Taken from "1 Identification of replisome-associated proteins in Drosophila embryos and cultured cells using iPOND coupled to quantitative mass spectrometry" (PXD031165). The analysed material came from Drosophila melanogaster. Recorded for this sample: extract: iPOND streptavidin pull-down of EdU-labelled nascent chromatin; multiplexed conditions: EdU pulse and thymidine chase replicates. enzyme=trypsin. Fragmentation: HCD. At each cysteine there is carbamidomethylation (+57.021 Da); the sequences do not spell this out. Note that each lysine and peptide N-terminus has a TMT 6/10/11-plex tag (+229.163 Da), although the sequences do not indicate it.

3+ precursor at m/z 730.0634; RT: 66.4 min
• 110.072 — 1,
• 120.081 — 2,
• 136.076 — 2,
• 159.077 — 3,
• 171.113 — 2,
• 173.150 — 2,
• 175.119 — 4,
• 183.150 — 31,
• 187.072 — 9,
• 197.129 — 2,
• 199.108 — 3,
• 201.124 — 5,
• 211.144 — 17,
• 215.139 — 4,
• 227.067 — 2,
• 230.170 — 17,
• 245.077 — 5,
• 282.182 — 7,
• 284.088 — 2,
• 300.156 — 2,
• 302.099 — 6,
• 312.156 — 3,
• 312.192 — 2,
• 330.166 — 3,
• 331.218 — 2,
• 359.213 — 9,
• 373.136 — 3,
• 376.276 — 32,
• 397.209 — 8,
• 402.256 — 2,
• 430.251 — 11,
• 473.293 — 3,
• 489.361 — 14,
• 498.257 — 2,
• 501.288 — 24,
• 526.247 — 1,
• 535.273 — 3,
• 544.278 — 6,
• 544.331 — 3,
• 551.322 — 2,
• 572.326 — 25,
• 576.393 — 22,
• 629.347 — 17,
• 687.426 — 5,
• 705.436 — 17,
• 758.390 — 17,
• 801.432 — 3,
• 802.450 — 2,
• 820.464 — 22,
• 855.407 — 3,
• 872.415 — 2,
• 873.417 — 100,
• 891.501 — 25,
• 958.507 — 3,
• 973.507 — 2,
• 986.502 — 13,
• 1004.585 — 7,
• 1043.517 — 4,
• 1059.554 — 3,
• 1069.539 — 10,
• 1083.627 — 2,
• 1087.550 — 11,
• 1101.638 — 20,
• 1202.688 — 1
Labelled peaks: 376.276 [y1], 489.361 [y2], 576.393 [y3], 705.436 [y4], 820.464 [y5], 891.501 [y6], 1004.585 [y7], 1101.638 [y8], 551.322 [y8++], 1202.688 [y9], 359.213 [b1], 430.251 [b2], 501.288 [b3], 572.326 [b4], 629.347 [b5], 758.390 [b6], 873.417 [b7], 986.502 [b8], 1087.550 [b9], 687.426 [y4-H2O], 802.450 [y5-H2O], 1083.627 [y8-H2O], 855.407 [b7-H2O], 1069.539 [b9-H2O], 331.218 [a1], 402.256 [a2], 473.293 [a3], 544.331 [a4], 958.507 [a8], 1059.554 [a9], 159.077 [int(GE-CO)], 171.113 [int(TP-CO)], 183.150 [int(PL-CO)], 187.072 [int(GE)], 197.129 [int(IT-H2O)], 199.108 [int(TP)], 201.124 [int(SI)], 211.144 [int(PL)], 215.139 [int(IT)], 227.067 [int(ED-H2O)], 245.077 [int(ED)], 282.182 [int(PLA)], 284.088 [int(GED-H2O)], 300.156 [int(LAD)], 302.099 [int(GED)], 312.156 [int(DIT-H2O)], 312.192 [int(ITP)], 330.166 [int(DIT)], 373.136 [int(AGED)], 397.209 [int(PLAD)], 230.170 [intact tag]
Possible sequences:
#1 EAAAGEDITPLADESIK: 99%
Formula: C89[13C]8H160N20[15N]2O34; From protein: A-kinase anchor protein 200 (Akap200, Q9VLL3); Location: 103-119; Protein's organism: Drosophila melanogaster